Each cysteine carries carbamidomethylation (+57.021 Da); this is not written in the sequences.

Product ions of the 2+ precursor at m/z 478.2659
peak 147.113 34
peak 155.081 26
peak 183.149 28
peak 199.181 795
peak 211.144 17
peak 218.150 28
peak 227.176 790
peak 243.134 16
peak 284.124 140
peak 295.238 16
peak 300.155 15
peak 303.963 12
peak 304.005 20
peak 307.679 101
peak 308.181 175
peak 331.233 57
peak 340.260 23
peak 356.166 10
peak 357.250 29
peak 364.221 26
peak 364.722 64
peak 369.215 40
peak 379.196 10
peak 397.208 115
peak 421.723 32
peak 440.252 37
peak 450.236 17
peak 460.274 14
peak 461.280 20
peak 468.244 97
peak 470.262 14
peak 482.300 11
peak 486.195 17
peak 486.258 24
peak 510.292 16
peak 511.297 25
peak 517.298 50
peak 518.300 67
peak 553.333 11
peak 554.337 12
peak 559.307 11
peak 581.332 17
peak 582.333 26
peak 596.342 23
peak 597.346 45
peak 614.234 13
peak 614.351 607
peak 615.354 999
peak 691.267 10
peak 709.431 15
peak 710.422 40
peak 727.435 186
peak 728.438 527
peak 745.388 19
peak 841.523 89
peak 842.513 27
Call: LPWSDPLK (good)
Modifications: none | Intensity explained: 3% | Source protein: tRNA (guanine(6)-N(2))-methyltransferase THUMP3 (THUMPD3, Q2T9W2) | Residues: 125-132 | Species: Bos taurus | Precursor neutral mass: 954.517 Da
Fragment ions:
y1 +K	147.113
y3 +PL	357.250
y5 +SD	559.307
y6 +W	745.388
y7^2+ +P	421.723
b2 +LP	211.144
a2	183.149

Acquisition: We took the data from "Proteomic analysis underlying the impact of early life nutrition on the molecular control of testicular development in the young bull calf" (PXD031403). In terms of species, the sample is from Bos taurus. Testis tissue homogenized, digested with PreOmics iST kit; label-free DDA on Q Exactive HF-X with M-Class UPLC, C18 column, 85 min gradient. Recorded for this sample: material: testes parenchyma. Cleaved with trypsin. Precursor fragmentation: HCD.